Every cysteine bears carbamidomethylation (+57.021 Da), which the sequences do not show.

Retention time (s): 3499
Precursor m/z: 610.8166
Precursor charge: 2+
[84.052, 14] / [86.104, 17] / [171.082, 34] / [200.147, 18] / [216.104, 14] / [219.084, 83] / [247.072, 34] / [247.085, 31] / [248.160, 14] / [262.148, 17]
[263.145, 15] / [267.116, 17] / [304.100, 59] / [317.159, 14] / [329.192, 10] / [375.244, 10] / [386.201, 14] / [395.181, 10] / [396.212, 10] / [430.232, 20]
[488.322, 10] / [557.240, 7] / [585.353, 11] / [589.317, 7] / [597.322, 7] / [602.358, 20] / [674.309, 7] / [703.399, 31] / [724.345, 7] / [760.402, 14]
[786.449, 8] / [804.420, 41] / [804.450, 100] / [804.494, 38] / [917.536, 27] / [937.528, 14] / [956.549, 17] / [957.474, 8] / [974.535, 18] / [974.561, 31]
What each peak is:
219.084  a2
247.072  b2
262.148  y2
304.100  b3
375.244  y3
430.232  int(ITTN)
488.322  y4
585.353  y5-NH3
602.358  y5
703.399  y6
786.449  y7-H2O
804.450  y7
917.536  y8
956.549  y9-H2O
974.561  y9
Candidate: DMGITTNLISR, confident
PTMs: none | Mass error: -3.6 ppm | Share of listed intensity explained: 55% | Cleavages seen: 8 of 10 | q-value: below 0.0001 | Stretches of unproven order: D1-M2, S10-R11

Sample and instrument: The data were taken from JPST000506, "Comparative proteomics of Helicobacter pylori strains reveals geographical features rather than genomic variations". Experimental condition: organism: Helicobacter pylori. Protein cleavage by trypsin.